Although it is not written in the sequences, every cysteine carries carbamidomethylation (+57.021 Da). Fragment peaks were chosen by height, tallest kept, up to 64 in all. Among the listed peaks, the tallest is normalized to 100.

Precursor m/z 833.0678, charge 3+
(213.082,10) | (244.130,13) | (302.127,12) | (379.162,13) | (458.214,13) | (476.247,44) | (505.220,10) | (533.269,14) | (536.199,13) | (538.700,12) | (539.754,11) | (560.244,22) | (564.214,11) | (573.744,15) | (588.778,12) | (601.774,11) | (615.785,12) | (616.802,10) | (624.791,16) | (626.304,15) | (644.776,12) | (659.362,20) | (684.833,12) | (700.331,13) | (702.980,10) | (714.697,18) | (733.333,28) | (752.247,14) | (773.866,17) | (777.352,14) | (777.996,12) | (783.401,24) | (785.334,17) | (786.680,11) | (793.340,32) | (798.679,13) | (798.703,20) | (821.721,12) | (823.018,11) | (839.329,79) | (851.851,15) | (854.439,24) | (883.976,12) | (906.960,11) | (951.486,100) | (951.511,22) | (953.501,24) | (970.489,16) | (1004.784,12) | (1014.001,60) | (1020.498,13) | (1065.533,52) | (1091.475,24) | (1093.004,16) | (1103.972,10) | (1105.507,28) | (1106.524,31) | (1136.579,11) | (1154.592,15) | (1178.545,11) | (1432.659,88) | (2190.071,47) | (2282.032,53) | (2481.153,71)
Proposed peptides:
- DKPTM(+15.99)VGTCVAANANPATTFTWK | 90%
Mass error: +1.5 ppm
Bonds covered: 8 of 22
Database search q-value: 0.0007
Protein: Activated leukocyte cell adhesion molecule a (alcama, A0A8C9ZL57)
Protein positions: 159-181
Observed mass: 2496.182 Da
Identified fragments: 951.486 [y8], 1432.659 [b14], 1065.533 [y9], 2190.071 [y21-CH4SO], 476.247 [y8²⁺], 1105.507 [b10], 783.401 [y6], 854.439 [y7], 773.866 [b15²⁺], 533.269 [y9²⁺], 244.130 [b2], 588.778 [b11²⁺], 615.785 [b12-NH3²⁺], 1136.579 [y10], 616.802 [y11-H2O²⁺]

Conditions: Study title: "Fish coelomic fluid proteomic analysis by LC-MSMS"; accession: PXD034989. The enzyme used for digestion was trypsin. Mass spectrometer: timsTOF Pro.